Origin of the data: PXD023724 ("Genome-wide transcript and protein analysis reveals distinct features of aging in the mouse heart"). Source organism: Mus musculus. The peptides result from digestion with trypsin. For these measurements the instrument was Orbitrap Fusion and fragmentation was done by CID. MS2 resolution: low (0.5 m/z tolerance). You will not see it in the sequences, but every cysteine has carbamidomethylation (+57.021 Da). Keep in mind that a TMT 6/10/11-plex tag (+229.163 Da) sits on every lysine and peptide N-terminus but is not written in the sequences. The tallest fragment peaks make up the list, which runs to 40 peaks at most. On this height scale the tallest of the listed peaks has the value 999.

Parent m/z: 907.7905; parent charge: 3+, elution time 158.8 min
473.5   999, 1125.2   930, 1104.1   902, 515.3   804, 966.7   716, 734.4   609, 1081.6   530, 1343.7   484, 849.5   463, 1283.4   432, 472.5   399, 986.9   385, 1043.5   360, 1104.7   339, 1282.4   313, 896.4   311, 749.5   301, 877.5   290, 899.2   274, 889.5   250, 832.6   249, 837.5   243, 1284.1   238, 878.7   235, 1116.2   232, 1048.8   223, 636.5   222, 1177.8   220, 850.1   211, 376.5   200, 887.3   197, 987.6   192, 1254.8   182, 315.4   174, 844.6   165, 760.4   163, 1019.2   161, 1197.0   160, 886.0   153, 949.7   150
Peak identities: {"y1 +K": 376.5, "y2 +P": 473.5, "y3 +Y": 636.5, "y4 +L": 749.5, "y6 +AE": 949.7, "y7 +V": 1048.8, "y8 +E": 1177.8, "y14(2+)": 1019.2, "y16(2+) +GL": 1104.1, "b3 +LGD": 515.3, "b6 +GLF": 832.6, "b12(2+)": 837.5, "b13(2+) +V": 887.3, "b15(2+) +AE": 986.9, "b16(2+) +L": 1043.5, "b17(2+) +Y": 1125.2, "b17-H2O(2+)": 1116.2, "a1": 315.4}
Interpretation: LGDGLFLQCCEEVAELYPK + a sodium ion in place of a proton (+21.982 Da) (site open) - probable
From protein: Isocitrate dehydrogenase [NAD] subunit, mitochondrial (Idh3b, Q91VA7)
Position in protein: 223-241
Neutral mass: 2720.350 Da